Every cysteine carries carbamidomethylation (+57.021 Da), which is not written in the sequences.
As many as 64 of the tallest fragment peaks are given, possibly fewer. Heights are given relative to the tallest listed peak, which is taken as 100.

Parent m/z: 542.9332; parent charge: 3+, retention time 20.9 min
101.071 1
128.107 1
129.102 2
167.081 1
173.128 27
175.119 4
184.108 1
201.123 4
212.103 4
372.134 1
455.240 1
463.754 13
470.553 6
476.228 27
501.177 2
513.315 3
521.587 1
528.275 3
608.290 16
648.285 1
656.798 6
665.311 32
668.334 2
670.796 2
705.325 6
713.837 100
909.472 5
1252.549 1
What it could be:
#1 TVPNCEPCRPIQR	very strong, 99%
Modified residues: only the fixed ones | Elemental formula: C66H111N23O21S2 | Precursor mass error: +0.7 ppm | Intensity explained: 94% | Backbone bonds with an ion: 7 of 12 | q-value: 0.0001
Ion assignments:
101.07,immonium Q
173.13,a2
175.12,y1
184.11,internal PN-28
201.12,b2
212.10,internal PN
372.13,internal PNC
455.24,y7-17^2
463.75,y7^2
476.23,y11^3
501.18,internal PNCE
513.32,y4
528.28,y8^2
608.29,y9^2
656.80,y10-17^2
665.31,y10^2
705.33,y11-17^2
713.84,y11^2
909.47,y7-17

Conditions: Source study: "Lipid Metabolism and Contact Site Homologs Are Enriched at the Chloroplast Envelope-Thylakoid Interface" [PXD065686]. Sample from Lathyrus oleraceus. Recorded for this sample: material: chloroplast membrane fraction; extract: sucrose gradient membrane fraction, in-gel tryptic digest. The digesting enzyme was trypsin. Acquired on Orbitrap Eclipse.